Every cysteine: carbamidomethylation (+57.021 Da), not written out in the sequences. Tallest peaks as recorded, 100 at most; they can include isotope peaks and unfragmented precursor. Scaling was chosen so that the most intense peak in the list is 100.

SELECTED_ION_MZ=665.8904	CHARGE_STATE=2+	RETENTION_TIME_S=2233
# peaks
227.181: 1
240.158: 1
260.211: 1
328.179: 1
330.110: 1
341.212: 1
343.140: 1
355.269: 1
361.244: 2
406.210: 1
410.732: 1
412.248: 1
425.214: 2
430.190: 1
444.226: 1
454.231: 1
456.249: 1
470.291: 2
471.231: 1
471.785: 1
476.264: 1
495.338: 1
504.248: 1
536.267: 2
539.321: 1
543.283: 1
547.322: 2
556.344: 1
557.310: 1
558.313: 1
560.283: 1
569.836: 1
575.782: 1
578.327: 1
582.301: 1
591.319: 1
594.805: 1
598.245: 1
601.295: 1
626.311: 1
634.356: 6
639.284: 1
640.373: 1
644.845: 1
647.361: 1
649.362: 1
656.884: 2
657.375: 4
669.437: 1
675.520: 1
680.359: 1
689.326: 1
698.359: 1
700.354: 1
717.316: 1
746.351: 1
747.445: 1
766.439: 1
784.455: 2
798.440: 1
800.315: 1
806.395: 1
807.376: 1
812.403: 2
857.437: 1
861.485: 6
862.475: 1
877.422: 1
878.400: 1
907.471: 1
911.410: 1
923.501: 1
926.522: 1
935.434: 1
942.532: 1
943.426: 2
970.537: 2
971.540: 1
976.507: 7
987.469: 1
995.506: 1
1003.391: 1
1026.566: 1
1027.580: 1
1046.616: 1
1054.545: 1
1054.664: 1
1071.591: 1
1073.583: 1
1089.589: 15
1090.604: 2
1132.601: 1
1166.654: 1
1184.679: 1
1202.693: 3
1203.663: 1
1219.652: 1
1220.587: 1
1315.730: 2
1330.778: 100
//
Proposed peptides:
- KIIDNISWTIK | low
- KILDNISWTIK | low
Precursor neutral mass: 1329.766 Da
Identified fragments under the best match: 1330.778 precursor, 1089.589 y9, 976.507 y8, 861.485 y7, 634.356 y5, 657.375 precursor-NH3 2+, 1202.693 y10, 361.244 y3, 656.884 precursor-H2O 2+, 784.455 b7, 547.322 y4, 470.291 b4, 970.537 b8, 1071.591 b9, 747.445 y6, 1166.654 b10-H2O, 1184.679 b10, 430.190 internal DNIS, 1054.545 b9-NH3, 355.269 b3, 766.439 b7-H2O, 971.540 b8 M+1

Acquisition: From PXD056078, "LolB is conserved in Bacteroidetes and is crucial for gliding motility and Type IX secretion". Sample: Flavobacterium johnsoniae. The protease used was trypsin. The instrument in this experiment was timsTOF Pro.